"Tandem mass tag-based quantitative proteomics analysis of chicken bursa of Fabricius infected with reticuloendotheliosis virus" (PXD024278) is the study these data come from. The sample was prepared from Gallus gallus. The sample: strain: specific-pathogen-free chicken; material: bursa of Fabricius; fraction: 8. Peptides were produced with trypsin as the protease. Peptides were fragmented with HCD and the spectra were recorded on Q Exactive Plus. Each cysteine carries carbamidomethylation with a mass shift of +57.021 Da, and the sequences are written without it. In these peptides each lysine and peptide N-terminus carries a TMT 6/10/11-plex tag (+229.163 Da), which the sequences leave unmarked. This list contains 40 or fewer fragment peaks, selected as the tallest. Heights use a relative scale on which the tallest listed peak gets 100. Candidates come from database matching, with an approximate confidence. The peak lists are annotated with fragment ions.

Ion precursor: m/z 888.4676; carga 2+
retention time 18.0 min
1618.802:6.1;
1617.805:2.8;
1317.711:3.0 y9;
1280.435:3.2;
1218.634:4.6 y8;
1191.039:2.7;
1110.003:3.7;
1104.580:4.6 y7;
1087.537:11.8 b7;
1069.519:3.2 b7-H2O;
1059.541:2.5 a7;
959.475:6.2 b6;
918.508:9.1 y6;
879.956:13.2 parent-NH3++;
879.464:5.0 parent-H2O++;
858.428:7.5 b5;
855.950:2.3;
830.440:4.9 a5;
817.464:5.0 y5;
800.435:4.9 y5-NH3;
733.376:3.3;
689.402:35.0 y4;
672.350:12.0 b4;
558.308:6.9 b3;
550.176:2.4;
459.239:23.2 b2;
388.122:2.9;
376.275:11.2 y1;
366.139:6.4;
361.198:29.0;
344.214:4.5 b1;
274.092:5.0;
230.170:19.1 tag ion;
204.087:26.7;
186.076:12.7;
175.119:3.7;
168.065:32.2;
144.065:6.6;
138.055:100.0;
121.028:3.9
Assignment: NDVNWTQPSEK
Confidence: 0.99
Formula: C72[13C]8H124N18[15N]2O25
Backbone bonds with an ion: 8 of 10
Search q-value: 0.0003
Protein: Phosphatidylinositol-binding clathrin assembly protein (PICALM, A0A8V0XYH6)
Protein positions: 586-596
Species: Gallus gallus
Precursor neutral mass: 1774.921 Da
Residues whose order the peaks leave open: P8-E10